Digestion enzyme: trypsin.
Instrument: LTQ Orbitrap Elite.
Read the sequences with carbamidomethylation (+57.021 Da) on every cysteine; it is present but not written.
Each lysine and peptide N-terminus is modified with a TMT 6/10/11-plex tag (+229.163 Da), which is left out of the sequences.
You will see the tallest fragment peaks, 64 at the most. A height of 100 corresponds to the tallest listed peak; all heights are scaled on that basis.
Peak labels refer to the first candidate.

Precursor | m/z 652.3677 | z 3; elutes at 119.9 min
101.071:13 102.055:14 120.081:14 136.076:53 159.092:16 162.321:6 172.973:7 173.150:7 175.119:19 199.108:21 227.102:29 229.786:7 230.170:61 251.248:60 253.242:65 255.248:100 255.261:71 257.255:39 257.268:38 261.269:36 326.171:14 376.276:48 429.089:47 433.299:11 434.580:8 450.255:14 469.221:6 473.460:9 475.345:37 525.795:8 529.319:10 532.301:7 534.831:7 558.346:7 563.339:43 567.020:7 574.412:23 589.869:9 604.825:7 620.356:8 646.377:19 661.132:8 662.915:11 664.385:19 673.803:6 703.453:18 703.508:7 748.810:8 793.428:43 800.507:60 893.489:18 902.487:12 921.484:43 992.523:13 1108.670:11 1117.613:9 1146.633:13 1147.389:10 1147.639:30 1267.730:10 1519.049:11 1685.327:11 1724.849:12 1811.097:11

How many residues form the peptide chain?
Its length is 13 residues.

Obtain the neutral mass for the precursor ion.
The neutral mass is 1954.081 Da, from (m/z − 1.00728) × 3.

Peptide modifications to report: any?
The answer is no.

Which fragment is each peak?
y1 376.276; y2 475.345; y3 574.412; y4 703.453; y5 800.507; b2 450.255; b3 563.339; b4 664.385; b5 793.428; b6 921.484; b7 992.523; a6 893.489; PEV internal 326.171; imm(Q) 101.071; imm(E) 102.055; imm(Y) 136.076; whole tag 230.170

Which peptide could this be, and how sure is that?
GYLTEQAYPEVVK
Confidence in the match: very high, 99%

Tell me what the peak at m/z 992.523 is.
m/z 992.523 is labelled b7, which refers to the first 7 residues (GYLTEQA), charge 1+.

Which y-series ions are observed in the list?
y1, y2, y3, y4 and y5.

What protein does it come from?
Serine/threonine protein phosphatase 2A regulatory subunit (A0A3Q2CTA5), residues 105 to 117.